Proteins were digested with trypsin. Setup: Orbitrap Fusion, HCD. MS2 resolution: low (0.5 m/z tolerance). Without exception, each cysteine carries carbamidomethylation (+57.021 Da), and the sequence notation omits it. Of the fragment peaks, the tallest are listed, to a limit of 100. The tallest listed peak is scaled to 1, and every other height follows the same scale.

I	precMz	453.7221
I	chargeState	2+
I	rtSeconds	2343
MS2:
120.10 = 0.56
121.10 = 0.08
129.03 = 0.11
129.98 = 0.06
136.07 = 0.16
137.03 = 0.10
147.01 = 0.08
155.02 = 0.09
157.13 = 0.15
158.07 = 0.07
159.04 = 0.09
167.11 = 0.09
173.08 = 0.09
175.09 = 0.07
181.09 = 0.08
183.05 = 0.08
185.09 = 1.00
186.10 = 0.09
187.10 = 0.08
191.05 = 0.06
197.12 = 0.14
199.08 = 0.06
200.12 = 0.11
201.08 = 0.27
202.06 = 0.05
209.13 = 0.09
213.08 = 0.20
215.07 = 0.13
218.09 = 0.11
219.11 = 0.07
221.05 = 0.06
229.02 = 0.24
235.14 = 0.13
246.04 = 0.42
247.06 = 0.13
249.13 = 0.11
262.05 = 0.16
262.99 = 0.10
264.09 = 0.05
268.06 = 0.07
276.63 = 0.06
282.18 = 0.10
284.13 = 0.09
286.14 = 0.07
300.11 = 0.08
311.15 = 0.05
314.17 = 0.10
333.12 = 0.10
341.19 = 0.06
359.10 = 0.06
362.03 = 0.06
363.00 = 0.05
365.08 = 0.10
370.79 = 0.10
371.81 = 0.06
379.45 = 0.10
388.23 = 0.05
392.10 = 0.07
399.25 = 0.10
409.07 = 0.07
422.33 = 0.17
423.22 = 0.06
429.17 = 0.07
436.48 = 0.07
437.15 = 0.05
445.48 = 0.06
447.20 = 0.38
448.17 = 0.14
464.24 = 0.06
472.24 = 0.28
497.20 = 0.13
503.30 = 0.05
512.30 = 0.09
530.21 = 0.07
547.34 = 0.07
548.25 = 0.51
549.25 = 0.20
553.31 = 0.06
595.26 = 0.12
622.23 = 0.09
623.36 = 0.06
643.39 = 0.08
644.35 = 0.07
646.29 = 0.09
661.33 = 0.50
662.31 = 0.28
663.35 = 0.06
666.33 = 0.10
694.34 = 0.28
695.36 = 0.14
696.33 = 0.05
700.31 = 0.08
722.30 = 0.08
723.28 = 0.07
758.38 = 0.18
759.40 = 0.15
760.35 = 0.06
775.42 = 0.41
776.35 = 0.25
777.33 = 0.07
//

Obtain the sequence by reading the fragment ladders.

Precursor record: m/z 453.7221 | charge 2+ | neutral mass 905.430 Da.

From a start of water plus a proton (19.018), the y ions read from the C-terminal end:
y(n) 185.09: +166.07 = an unread stretch
y(n) 300.11: +115.02 = D
y(n) 447.20: +147.09 = F
y(n) 548.25: +101.05 = T
y(n) 661.33: +113.08 = L/I
y(n) 775.42: +114.09 = N
Delta mass, final y ion to intact peptide (MH+): 131.02 = M

Stepping through the b ions from the N-terminus, beginning from a proton (1.007):
b2 246.04: +245.03 = possibly M + N (order not shown)
b3 359.10: +113.06 = L/I
b(n) 722.30: +363.20 = an unread stretch
How far from the last b ion to MH+ minus water? 166.13 = an unread stretch

The steps fix MNLTFD{166.07}, where a mass stands for residues that they leave open. L is written for L/I.

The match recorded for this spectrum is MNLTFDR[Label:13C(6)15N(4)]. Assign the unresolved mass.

166.07 Da is R[Label:13C(6)15N(4)], whose residues add up to 166.109.
Whole peptide: calculated 905.430 Da, measured 905.430.

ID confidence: 0.99
Peak annotations:
  185.09 y1
  300.11 y2
  447.20 y3
  548.25 y4
  661.33 y5
  775.42 y6
  246.04 b2
  359.10 b3
  722.30 b6
  167.11 y1-H2O
  429.17 y3-H2O
  530.21 y4-H2O
  643.39 y5-H2O
  758.38 y6-NH3
  229.02 b2-NH3
  341.19 b3-H2O
  218.09 a2
  120.10 imm F
  448.17 y3 M+1
  549.25 y4 M+1
  662.31 y5 M+1
  776.35 y6 M+1